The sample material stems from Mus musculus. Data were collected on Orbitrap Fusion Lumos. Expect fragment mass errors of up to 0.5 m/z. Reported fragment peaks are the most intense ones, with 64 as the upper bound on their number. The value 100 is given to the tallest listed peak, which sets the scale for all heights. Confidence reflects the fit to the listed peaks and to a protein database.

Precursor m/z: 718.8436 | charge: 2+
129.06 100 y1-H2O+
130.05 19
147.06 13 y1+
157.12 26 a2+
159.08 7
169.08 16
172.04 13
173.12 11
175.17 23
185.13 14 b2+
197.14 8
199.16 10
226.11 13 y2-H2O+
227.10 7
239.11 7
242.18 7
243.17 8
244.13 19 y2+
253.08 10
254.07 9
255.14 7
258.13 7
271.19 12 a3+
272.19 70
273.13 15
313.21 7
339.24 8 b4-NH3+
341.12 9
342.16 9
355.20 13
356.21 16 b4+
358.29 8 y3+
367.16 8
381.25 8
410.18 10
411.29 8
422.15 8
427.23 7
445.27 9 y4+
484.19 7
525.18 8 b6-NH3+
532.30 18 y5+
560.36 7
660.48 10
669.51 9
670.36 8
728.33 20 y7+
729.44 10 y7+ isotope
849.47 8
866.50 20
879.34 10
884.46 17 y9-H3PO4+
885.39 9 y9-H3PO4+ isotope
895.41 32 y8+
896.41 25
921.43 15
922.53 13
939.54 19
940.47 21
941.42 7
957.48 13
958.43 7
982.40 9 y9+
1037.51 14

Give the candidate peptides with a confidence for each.
ALNGVSS(ph)PVSSNPK [0.95]